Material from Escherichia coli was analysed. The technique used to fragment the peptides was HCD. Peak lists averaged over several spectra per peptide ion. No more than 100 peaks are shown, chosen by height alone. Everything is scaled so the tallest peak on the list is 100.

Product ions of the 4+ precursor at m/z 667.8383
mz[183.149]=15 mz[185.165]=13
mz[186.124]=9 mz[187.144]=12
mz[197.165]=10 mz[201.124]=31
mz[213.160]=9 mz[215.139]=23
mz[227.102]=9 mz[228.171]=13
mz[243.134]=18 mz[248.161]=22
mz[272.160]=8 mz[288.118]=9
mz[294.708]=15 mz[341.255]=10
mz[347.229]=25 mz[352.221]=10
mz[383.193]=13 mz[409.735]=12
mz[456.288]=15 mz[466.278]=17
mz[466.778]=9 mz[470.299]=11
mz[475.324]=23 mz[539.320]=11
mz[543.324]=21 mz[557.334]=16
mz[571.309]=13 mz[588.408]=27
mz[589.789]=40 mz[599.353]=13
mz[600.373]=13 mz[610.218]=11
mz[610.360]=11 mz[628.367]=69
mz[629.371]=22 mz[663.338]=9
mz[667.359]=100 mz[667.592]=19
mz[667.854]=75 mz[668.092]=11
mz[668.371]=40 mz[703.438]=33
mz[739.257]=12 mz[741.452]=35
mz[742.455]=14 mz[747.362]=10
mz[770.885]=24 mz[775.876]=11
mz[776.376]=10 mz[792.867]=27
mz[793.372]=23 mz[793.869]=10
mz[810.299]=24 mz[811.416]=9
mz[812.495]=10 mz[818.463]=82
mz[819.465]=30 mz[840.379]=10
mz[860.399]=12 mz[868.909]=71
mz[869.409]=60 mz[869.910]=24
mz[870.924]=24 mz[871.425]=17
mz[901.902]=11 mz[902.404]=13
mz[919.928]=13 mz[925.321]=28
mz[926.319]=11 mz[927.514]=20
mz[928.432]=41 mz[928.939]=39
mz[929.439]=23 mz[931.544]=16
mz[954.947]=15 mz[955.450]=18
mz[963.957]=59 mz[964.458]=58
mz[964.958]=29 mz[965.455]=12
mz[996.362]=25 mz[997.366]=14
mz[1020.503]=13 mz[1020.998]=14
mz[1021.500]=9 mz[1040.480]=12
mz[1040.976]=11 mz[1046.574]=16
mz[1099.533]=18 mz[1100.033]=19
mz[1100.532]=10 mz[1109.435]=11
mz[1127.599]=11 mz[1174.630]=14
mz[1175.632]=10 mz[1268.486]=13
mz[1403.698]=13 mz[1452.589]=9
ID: KVLESAIAN(deam)AEHN(deam)DGADIDDLKVTK, probability 99%
Elemental formula: C113H186N30O44; Share of listed intensity explained: 37%; Backbone bonds with an ion: 18 of 24; Protein: Large ribosomal subunit protein uL22 (rplV, P61175); Residues: 49-73; Order not fixed by the main ion series: K1-V2, A10-E11, H12-D14, G15-A16, T24-K25
Identified fragments:
int. VL-CO	185.165
int. VT	201.124
int. VL	213.160
int. LE-CO	215.139
b2	228.171
int. LE	243.134
y2	248.161
int. SAI	272.160
int. ESA	288.118
y5²⁺	294.708
b3	341.255
y3	347.229
y6²⁺	352.221
y7²⁺	409.735
int. DLKV	456.288
y8²⁺	466.278
y8²⁺ isotope	466.778
b4	470.299
y4	475.324
b5-H2O	539.320
b5	557.334
y5	588.408
a6	600.373
b6-H2O	610.360
b6	628.367
b6 isotope	629.371
precursor-H2O⁴⁺	663.338
y6	703.438
b7	741.452
b7 isotope	742.455
b8	812.495
y7	818.463
y7 isotope	819.465
b17-H2O²⁺	860.399
y17-H2O²⁺	919.928
b9	927.514
y8	931.544
y9	1046.574
b11	1127.599
y11	1174.630
y11 isotope	1175.632